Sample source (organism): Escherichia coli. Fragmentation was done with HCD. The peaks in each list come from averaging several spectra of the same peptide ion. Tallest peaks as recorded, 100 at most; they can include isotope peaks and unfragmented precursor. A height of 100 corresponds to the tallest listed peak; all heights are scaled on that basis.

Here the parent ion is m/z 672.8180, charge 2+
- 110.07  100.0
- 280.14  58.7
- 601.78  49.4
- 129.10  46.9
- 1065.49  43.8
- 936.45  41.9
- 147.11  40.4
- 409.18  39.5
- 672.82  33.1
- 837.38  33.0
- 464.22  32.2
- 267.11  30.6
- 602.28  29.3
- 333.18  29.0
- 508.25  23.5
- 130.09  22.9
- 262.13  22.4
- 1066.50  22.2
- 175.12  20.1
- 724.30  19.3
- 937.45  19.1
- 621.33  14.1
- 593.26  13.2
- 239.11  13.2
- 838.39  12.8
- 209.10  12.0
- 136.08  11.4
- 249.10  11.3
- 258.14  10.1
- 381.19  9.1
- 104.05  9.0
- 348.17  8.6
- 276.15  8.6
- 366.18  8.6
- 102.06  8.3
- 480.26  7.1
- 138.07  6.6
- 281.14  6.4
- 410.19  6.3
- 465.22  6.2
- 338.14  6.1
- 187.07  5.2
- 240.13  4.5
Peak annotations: 147.11 -> y1+ +K, 276.15 -> y2+ +E, 333.18 -> y3+ +G, 464.22 -> y4+ +M, 593.26 -> y5+ +E, 724.30 -> y6+ +M, 837.38 -> y7+ +L, 936.45 -> y8+ +V, 1065.49 -> y9+ +E, 601.78 -> y10++ +H, 280.14 -> b3+ +AAH, 409.18 -> b4+ +E, 508.25 -> b5+ +V, 621.33 -> b6+ +L, 129.10 -> y1-H2O+, 130.09 -> y1-NH3+, 258.14 -> y2-H2O+, 262.13 -> b3-H2O+, 381.19 -> a4+, 480.26 -> a5+, 672.82 -> precursor++, 187.07 -> int GE, 209.10 -> int AH, 239.11 -> int HE-CO, 249.10 -> int HE-H2O, 267.11 -> int HE, 338.14 -> int AHE, 348.17 -> int HEV-H2O, 366.18 -> int HEV, 102.06 -> immonium E, 104.05 -> immonium M, 110.07 -> immonium H, 281.14 -> b3+ 13C, 410.19 -> b4+ 13C, 465.22 -> y4+ 13C, 602.28 -> y10++ 13C, 838.39 -> y7+ 13C, 937.45 -> y8+ 13C, 1066.50 -> y9+ 13C
First choice: AAHEVLMEMGEK (99%)
Modified residues: none; Formula: C56H93N15O19S2; Share of listed intensity explained: 96%; Cleavages seen: 10 of 11; Protein match: Exopolyphosphatase (ppx, P0AFL6); Position in protein: 222-233; Order not shown by the fragments: none